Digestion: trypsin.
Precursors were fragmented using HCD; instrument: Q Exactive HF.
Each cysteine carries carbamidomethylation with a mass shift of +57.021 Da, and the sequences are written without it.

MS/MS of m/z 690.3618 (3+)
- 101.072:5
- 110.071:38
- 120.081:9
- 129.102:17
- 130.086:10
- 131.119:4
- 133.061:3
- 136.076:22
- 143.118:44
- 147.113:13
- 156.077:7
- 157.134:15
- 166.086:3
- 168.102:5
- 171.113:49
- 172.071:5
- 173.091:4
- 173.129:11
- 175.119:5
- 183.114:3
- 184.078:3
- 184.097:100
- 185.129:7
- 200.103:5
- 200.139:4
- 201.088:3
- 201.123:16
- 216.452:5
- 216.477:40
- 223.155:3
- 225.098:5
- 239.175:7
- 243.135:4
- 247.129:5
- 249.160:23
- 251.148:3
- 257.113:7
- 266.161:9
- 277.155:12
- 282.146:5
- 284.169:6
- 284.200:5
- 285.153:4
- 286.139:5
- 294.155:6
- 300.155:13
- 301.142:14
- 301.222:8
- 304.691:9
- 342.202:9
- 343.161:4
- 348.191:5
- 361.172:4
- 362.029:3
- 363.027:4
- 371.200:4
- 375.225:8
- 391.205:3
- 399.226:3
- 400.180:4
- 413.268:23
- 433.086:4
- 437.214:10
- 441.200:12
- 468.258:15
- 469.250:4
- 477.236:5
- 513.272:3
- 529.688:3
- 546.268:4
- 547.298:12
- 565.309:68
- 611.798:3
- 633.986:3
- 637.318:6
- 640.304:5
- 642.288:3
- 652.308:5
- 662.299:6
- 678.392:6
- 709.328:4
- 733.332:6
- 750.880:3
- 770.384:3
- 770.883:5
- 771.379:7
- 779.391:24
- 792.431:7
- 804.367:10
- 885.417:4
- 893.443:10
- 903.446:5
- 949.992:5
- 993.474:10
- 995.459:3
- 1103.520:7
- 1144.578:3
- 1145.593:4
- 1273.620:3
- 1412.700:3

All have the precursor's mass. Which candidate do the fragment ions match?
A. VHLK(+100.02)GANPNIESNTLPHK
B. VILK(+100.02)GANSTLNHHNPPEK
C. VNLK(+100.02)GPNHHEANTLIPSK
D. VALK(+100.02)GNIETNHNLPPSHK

Answer: D

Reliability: confident
Annotation: H immonium (110.071), y1-H2O (129.102), y1-NH3 (130.086), a2 (143.118), y1 (147.113), b2 (171.113), y2-H2O (266.161), internal PPS (282.146), y2 (284.169), b3 (284.200), internal GNI (285.153), y3 (371.200), internal LK(+100.02)G (399.226), internal K(+100.02)GN (400.180), y4 (468.258), y9-H2O++ (513.272), y5-H2O (547.298), y5 (565.309), y11++ (637.318), y6 (678.392), y13++ (750.880), y14-H2O++ (770.384), y14-NH3++ (770.883), y14-NH3++ isotope (771.379), y14++ (779.391), y7 (792.431), b16++ (893.443), y16++ (949.992), y10 (1144.578), y11 (1273.620)